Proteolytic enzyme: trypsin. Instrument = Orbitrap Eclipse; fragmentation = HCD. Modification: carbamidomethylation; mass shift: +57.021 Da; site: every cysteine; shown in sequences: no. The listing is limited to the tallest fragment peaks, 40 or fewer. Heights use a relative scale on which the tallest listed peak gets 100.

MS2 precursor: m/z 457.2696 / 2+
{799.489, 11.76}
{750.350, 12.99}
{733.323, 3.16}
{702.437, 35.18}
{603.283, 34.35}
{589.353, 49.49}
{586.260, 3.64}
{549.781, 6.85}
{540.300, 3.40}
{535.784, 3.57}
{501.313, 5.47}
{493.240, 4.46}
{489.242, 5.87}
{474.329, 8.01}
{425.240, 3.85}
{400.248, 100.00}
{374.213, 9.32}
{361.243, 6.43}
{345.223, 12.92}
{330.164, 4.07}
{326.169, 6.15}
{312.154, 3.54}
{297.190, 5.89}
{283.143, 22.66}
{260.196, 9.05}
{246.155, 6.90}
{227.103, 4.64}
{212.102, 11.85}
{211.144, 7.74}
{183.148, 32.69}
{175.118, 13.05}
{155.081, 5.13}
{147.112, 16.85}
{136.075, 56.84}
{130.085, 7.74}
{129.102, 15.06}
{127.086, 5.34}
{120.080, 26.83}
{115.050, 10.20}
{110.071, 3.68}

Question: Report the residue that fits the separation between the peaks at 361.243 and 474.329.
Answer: The spacing comes out at 113.086. That corresponds to leucine or isoleucine (L/I), residue mass 113.084.

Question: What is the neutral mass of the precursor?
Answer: With 1.00728 as the proton mass, (m/z − 1.00728) × 2 = 912.525 Da.

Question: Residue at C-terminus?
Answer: It is lysine (K).

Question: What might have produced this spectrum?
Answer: {"GGPIDLTLK": "secure, 99%"}

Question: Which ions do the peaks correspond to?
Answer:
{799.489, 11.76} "y7"
{750.350, 12.99} "unknown"
{733.323, 3.16} "unknown"
{702.437, 35.18} "y6"
{603.283, 34.35} "unknown"
{589.353, 49.49} "y5"
{586.260, 3.64} "unknown"
{549.781, 6.85} "unknown"
{540.300, 3.40} "PIDLT internal"
{535.784, 3.57} "unknown"
{501.313, 5.47} "unknown"
{493.240, 4.46} "unknown"
{489.242, 5.87} "unknown"
{474.329, 8.01} "y4"
{425.240, 3.85} "unknown"
{400.248, 100.00} "y7^2"
{374.213, 9.32} "unknown"
{361.243, 6.43} "y3"
{345.223, 12.92} "unknown"
{330.164, 4.07} "DLT internal"
{326.169, 6.15} "PID internal"
{312.154, 3.54} "DLT-18 internal"
{297.190, 5.89} "unknown"
{283.143, 22.66} "unknown"
{260.196, 9.05} "y2"
{246.155, 6.90} "unknown"
{227.103, 4.64} "unknown"
{212.102, 11.85} "b3"
{211.144, 7.74} "PI internal"
{183.148, 32.69} "PI-28 internal"
{175.118, 13.05} "unknown"
{155.081, 5.13} "GP internal"
{147.112, 16.85} "y1"
{136.075, 56.84} "unknown"
{130.085, 7.74} "y1-17"
{129.102, 15.06} "y1-18"
{127.086, 5.34} "GP-28 internal"
{120.080, 26.83} "unknown"
{115.050, 10.20} "b2"
{110.071, 3.68} "unknown"

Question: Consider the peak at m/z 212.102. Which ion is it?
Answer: At m/z 212.102 the ion is b3, which denotes the first 3 residues (GGP), charge 1+.

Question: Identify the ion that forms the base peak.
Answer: The identity of the m/z 400.248 peak is y7^2: the last 7 residues (PIDLTLK), charge 2+.